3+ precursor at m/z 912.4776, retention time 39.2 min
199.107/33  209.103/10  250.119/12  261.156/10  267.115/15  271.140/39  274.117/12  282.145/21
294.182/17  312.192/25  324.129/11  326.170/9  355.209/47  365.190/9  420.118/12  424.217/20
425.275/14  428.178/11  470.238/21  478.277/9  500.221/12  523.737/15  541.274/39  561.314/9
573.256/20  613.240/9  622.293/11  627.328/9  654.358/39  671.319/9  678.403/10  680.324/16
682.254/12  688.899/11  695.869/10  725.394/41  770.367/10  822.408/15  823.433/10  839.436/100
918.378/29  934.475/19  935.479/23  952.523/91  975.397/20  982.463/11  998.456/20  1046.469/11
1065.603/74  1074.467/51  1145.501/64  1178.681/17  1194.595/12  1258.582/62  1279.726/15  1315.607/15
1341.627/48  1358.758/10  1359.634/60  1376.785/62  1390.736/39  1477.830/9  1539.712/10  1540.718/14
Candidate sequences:
  SGDC[Carbamidomethyl]VYVHGVALTPTILLNALADHAK (99%)
Formula: C121H195N33O37S; Backbone bonds with an ion: 18 of 25; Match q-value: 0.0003; Neutral mass: 2734.411 Da
Labelled peaks:
internal-TP: 199.107
internal-HA: 209.103
y5++: 271.140
internal-LTP-H2O: 294.182
internal-LTP: 312.192
internal-ADH: 324.129
y3: 355.209
internal-HGVA: 365.190
b4: 420.118
internal-PTIL: 425.275
y4: 470.238
y5: 541.274
b11++: 573.256
y6: 654.358
b13-H2O++: 671.319
b13++: 680.324
b6: 682.254
y13++: 688.899
y7: 725.394
b15-H2O++: 770.367
y8-NH3: 822.408
y8: 839.436
b8: 918.378
y9: 952.523
b9: 975.397
a10: 1046.469
y10: 1065.603
b10: 1074.467
b11: 1145.501
y11: 1178.681
b12: 1258.582
y12: 1279.726
b13-H2O: 1341.627
b13: 1359.634
y13: 1376.785
y14: 1477.830
b15-H2O: 1539.712
b15-H2O M+1: 1540.718

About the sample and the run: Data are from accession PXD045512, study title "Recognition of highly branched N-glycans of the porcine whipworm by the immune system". The sample comes from Trichuris suis. Proteolysis was carried out with trypsin. Data acquired on Q Exactive.